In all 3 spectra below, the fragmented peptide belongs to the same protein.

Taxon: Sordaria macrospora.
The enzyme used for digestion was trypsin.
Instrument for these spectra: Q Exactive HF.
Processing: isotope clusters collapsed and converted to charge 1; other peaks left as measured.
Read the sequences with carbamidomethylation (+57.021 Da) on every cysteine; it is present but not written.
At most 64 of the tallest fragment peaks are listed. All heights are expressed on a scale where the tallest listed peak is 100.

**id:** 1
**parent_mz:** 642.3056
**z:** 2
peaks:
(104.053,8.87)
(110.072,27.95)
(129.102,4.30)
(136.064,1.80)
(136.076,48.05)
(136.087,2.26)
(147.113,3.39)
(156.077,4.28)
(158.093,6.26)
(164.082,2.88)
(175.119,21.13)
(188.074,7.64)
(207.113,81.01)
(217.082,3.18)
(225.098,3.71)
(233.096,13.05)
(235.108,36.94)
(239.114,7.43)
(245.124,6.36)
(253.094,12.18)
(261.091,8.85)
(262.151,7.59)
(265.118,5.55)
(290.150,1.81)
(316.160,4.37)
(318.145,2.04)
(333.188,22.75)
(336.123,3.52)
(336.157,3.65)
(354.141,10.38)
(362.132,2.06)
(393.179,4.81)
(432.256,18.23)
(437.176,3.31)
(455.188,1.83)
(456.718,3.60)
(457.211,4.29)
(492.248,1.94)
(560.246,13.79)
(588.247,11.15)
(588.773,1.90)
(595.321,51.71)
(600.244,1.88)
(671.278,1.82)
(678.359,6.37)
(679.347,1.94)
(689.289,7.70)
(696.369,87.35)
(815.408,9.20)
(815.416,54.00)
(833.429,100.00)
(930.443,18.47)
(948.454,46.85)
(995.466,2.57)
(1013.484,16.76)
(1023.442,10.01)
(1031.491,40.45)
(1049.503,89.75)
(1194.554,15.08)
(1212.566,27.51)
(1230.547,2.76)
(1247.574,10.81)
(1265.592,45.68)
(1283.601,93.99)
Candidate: AYTDHTYVASR (99%)
Peak annotations: 110.07 is immonium H, 136.08 is immonium Y, 158.09 is y1-NH3, 175.12 is y1, 207.11 is a2, 217.08 is internal TD, 225.10 is internal DH-CO, 235.11 is b2, 239.11 is internal HT, 245.12 is y2-NH3, 253.09 is internal DH, 262.15 is y2, 265.12 is internal YT, 316.16 is y3-NH3, 318.15 is b3-H2O, 333.19 is y3, 336.16 is b3, 354.14 is internal TDH, 432.26 is y4, 455.19 is internal TDHT, 560.25 is a5, 588.25 is b5, 595.32 is y5, 671.28 is b6-H2O, 678.36 is y6-H2O, 679.35 is y6-NH3, 689.29 is b6, 696.37 is y6, 815.42 is y7-H2O, 833.43 is y7, 930.44 is y8-H2O, 948.45 is y8, 1031.49 is y9-H2O, 1049.50 is y9, 1194.55 is y10-H2O, 1212.57 is y10, 1283.60 is p

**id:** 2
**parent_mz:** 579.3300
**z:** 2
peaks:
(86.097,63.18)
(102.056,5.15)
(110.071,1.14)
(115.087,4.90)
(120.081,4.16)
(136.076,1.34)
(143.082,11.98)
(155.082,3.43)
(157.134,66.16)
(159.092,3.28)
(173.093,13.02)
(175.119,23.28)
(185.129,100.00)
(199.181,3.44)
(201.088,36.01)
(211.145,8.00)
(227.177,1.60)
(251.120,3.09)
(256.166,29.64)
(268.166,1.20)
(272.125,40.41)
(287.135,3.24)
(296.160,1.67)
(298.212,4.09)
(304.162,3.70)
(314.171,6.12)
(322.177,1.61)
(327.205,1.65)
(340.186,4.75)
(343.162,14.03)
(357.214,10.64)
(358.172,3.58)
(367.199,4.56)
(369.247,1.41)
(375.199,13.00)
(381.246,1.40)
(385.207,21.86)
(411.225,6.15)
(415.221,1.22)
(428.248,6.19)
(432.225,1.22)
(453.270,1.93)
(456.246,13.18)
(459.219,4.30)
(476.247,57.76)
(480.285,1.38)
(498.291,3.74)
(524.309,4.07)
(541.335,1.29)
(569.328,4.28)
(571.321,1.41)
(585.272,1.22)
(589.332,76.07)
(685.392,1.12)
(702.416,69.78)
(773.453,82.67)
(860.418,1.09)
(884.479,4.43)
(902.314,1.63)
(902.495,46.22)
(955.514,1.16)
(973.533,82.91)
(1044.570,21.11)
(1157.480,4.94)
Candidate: LAAEALITAER (99%)
Peak annotations: 86.10 is immonium L/I, 102.06 is immonium E, 115.09 is internal AA-CO, 143.08 is internal AA, 155.08 is internal TA-H2O, 157.13 is a2, 173.09 is internal TA, 175.12 is y1, 185.13 is b2, 199.18 is internal LI-CO, 201.09 is internal AE, 227.18 is internal LI, 256.17 is b3, 272.13 is internal AAE, 287.14 is y2-NH3, 296.16 is internal EAL-H2O, 298.21 is internal ALI, 304.16 is y2, 314.17 is internal EAL, 343.16 is internal AAEA, 357.21 is a4, 358.17 is y3-NH3, 367.20 is b4-H2O, 375.20 is y3, 385.21 is b4, 415.22 is internal ITAE, 428.25 is a5, 456.25 is b5, 459.22 is y4-NH3, 476.25 is y4, 541.34 is a6, 569.33 is b6, 571.32 is y5-H2O, 589.33 is y5, 685.39 is y6-NH3, 702.42 is y6, 773.45 is y7, 884.48 is y8-H2O, 902.50 is y8, 955.51 is y9-H2O, 973.53 is y9, 1044.57 is y10

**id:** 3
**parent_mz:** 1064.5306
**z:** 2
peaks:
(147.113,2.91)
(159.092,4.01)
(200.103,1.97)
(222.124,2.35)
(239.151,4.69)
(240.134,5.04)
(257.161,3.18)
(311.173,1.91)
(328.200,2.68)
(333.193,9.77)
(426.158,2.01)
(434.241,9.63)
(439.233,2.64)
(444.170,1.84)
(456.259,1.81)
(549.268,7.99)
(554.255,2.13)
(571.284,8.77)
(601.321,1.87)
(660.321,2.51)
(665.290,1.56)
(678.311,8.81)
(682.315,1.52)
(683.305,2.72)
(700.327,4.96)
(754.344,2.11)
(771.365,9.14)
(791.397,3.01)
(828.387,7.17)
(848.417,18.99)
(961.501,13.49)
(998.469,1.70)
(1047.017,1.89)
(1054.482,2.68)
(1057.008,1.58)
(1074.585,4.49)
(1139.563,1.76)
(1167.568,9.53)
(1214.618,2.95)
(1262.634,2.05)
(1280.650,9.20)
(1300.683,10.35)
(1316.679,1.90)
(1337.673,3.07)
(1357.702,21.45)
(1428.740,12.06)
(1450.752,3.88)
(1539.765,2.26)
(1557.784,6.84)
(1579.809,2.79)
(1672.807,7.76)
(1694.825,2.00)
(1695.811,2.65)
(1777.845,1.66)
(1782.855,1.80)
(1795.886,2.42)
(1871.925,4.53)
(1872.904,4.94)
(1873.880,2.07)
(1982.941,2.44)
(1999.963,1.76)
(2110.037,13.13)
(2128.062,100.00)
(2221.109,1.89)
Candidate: KQAQDEAGPEILGLEDTWK (99%)
Peak annotations: 147.11 is y1, 159.09 is immonium W, 200.10 is internal QA, 239.15 is b2-H2O, 240.13 is b2-NH3, 257.16 is b2, 311.17 is b3-NH3, 328.20 is b3, 333.19 is y2, 434.24 is y3, 439.23 is b4-NH3, 444.17 is internal AQDE, 456.26 is b4, 549.27 is y4, 554.26 is b5-NH3, 571.28 is b5, 678.31 is y5, 682.32 is b6-H2O, 683.31 is b6-NH3, 700.33 is b6, 754.34 is b7-NH3, 771.37 is b7, 791.40 is y6, 828.39 is b8, 848.42 is y7, 961.50 is y8, 1054.48 is b10, 1074.59 is y9, 1167.57 is b11, 1262.63 is b12-H2O, 1280.65 is b12, 1300.68 is y11, 1337.67 is b13, 1357.70 is y12, 1428.74 is y13, 1450.75 is b14, 1539.77 is y14-H2O, 1557.78 is y14, 1579.81 is b15, 1672.81 is y15, 1694.83 is b16, 1782.86 is y16-H2O, 1795.89 is b17, 1982.94 is y18-NH3, 1999.96 is y18, 2128.06 is p

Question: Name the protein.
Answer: BCAS2 protein (SMACR_03234, A0A8S8ZWN6).

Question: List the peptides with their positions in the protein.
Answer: LAAEALITAER (24-34), AYTDHTYVASR (121-131), KQAQDEAGPEILGLEDTWK (179-197).

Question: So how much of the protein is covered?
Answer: They account for 41 of the protein's 225 residues (18%).